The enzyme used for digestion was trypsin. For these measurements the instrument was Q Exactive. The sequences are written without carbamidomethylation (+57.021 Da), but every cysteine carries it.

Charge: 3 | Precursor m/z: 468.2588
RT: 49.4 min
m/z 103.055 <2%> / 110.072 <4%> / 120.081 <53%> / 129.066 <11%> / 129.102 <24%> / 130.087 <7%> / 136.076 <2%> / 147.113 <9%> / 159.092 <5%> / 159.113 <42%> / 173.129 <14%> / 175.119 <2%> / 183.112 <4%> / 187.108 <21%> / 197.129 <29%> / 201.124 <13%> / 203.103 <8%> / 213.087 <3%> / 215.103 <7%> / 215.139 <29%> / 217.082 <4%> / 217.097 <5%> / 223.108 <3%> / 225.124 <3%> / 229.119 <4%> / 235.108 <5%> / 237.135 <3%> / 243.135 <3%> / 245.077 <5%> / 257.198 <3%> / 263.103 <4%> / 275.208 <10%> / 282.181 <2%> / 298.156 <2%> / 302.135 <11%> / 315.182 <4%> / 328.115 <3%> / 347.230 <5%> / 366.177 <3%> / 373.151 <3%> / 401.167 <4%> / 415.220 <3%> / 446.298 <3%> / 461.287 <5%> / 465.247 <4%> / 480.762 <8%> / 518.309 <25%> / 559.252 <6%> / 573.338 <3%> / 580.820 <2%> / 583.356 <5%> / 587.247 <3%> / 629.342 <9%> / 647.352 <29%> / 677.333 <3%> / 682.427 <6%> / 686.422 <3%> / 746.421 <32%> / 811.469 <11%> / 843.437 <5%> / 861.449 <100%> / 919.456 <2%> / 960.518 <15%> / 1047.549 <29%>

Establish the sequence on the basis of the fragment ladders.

The uncharged mass of the precursor at m/z 468.2588 (3+) is 1401.755 Da.

y ions read from the C-terminal end; the starting point is water plus a proton (19.018):
y1 147.113: +128.095 = K
y2 275.208: +128.095 = K
y3 461.287: +186.079 = W
y4 518.309: +57.022 = G
y5 647.352: +129.043 = E
y6 746.421: +99.069 = V
y7 861.449: +115.028 = D
y8 960.518: +99.069 = V
y9 1047.549: +87.031 = S
Subtract the last y ion from the whole peptide (MH+): 355.21 = a gap, not read here

Partial sequence: (355.21 Da)SVDVEGWKK.

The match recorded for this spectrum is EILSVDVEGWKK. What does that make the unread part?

EIL accounts for the 355.21 gap (calc. 355.211).
The peptide's calculated mass is 1401.750 Da.

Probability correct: 0.99
Fragment annotation: 129.102 y1-H2O; 130.087 y1-NH3; 147.113 y1; 159.092 immonium W; 159.113 int(SV-CO); 173.129 int(LS-CO); 183.112 int(LS-H2O); 187.108 int(SV); 201.124 int(LS); 215.103 int(VD); 215.139 a2; 225.124 b2-H2O; 229.119 int(VE); 243.135 b2; 257.198 y2-H2O; 275.208 y2; 302.135 int(SVD); 315.182 int(WK); 373.151 int(EGW); 401.167 int(DVEG); 415.220 int(LSVD); 461.287 y3; 480.762 y8++; 518.309 y4; 580.820 y10++; 629.342 y5-H2O; 647.352 y5; 746.421 y6; 843.437 y7-H2O; 861.449 y7; 960.518 y8; 1047.549 y9